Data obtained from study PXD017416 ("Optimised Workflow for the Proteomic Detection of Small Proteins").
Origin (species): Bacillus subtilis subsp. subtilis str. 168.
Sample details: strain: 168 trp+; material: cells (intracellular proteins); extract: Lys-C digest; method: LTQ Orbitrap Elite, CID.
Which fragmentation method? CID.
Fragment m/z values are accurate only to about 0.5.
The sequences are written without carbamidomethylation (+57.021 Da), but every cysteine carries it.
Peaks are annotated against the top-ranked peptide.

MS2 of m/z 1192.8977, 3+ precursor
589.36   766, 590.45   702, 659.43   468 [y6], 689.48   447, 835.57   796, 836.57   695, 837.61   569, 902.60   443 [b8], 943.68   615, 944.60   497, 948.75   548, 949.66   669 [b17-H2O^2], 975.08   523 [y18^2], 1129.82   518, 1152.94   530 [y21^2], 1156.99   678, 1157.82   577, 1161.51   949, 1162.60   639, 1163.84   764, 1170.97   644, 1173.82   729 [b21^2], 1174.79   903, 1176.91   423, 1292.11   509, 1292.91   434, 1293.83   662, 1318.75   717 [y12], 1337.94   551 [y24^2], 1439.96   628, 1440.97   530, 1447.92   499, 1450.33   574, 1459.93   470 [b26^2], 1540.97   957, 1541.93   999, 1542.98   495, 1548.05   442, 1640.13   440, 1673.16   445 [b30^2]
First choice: MSDLLQDVNQQLDQTAN(+0.98)TLESTDQDIAN(+0.98)QIRG
Estimated confidence: very low, 15%
Not ruled out: MSDLLQDVNQQLDQTAN(+0.98)TLESTDQDIANQ(+0.98)IRG (very low, 10%); MSDLLQDVNQQLDQTANTLESTDQDIAN(+0.98)QIRG selected as M+1 (very low, 5%)